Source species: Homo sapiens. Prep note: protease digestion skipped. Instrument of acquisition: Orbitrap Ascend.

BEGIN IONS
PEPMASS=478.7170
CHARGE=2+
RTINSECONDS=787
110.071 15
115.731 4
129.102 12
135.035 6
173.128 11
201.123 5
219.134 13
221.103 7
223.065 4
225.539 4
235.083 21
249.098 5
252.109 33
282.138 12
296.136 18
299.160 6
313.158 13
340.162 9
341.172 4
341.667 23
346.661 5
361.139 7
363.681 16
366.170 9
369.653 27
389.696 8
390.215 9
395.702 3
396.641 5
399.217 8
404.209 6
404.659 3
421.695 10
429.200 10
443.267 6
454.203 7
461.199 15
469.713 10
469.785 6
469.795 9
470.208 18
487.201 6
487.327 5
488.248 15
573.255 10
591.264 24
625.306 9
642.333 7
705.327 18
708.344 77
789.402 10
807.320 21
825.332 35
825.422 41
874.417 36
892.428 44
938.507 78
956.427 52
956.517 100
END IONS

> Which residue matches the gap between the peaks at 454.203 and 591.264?
Gap: 137.061 | Match: histidine (H) | Residue mass: 137.059

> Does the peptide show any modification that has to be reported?
Yes, list oxidation on M6.

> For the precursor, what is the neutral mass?
The m/z less the proton mass (1.00728), all multiplied by 2, is 955.419 Da.

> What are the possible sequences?
NHTTHM(+15.99)SL - almost certain

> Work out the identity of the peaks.
immonium H 110.071, y2-H2O+ 201.123, y2+ 219.134, b2-NH3+ 235.083, b2+ 252.109, b5++ 296.136, internal HTT 340.162, b6-NH3++ 361.139, y3+ 366.170, b6++ 369.653, y7-CH4SO++ 389.696, b7-NH3++ 404.659, y7++ 421.695, b4+ 454.203, prec-H2O++ 469.713, prec-NH3++ 470.208, internal TTHM(+15.99) 487.201, b5-H2O+ 573.255, b5+ 591.264, y6+ 705.327, b7-H2O+ 807.320, b7+ 825.332, prec+ 956.427

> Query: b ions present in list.
b2, b4, b5, b6 and b7.

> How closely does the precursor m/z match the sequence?
From the calculated m/z, 478.7164, an error of +1.3 ppm follows.

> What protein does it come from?
Mitogen-activated protein kinase kinase kinase 20 (MAP3K20, Q9NYL2), residues 159 to 166.